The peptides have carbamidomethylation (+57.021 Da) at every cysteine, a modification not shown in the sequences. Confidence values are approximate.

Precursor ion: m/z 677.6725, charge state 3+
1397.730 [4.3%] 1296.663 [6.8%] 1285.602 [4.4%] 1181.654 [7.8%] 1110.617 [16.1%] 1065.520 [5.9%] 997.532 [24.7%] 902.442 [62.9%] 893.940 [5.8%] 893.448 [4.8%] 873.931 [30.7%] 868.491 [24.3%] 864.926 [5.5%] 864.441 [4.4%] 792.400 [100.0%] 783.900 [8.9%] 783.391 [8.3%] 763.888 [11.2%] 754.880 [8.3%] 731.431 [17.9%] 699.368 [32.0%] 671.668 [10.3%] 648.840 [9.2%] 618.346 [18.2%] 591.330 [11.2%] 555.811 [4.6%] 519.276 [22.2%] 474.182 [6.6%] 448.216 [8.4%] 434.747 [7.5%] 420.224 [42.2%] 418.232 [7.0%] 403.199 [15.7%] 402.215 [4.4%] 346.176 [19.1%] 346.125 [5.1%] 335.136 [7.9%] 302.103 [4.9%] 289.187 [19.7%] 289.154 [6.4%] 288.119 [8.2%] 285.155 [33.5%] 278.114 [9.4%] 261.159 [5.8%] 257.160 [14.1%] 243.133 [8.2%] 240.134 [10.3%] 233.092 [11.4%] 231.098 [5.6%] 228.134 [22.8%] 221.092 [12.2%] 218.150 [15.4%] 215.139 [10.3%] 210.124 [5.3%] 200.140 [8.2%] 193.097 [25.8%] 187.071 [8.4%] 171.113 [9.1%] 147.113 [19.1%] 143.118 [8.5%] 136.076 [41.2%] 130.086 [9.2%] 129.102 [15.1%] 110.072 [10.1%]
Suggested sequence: GGLGYGETDALEHLVTEAAK 99%
PTMs: none
Chemical formula: C88H139N23O32
Calculated monoisotopic mass: 2029.9956 Da
Precursor mass error: +0.0 ppm
Explained intensity: 87%
Backbone bonds with an ion: 17 of 19
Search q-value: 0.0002
Measured neutral mass: 2029.996 Da
Order taken from the database: G1-L3
What each peak is: 110.072 imm(H), 129.102 y1-H2O, 130.086 y1-NH3, 136.076 imm(Y), 143.118 GL-CO internal, 147.113 y1, 171.113 GL internal, 187.071 GE internal, 193.097 GY-CO internal, 200.140 a3, 210.124 b3-H2O, 215.139 LE-CO internal, 218.150 y2, 221.092 GY internal, 228.134 b3, 231.098 ET internal, 243.133 LE internal, 257.160 a4, 278.114 GYG internal, 285.155 b4, 288.119 GET internal, 289.187 y3, 346.125 ETD internal, 418.232 y4, 420.224 a5, 434.747 y8²⁺, 448.216 b5, 519.276 y5, 555.811 y10²⁺, 591.330 y11²⁺, 618.346 y6, 648.840 y12²⁺, 671.668 precursor-H2O³⁺, 699.368 y13²⁺, 731.431 y7, 754.880 y14-H2O²⁺, 763.888 y14²⁺, 783.391 y15-H2O²⁺, 783.900 y15-H2O²⁺ iso1, 792.400 y15²⁺, 864.926 y16-H2O²⁺, 868.491 y8, 873.931 y16²⁺, 902.442 y17²⁺, 997.532 y9, 1110.617 y10, 1181.654 y11, 1397.730 y13

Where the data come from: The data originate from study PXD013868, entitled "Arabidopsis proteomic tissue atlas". The biological source of the sample is Arabidopsis thaliana. Experimental condition: strain: Columbia-0; genotype: wild type. The peptides come from proteins digested with trypsin. Spectra from Q Exactive HF, fragmentation method HCD.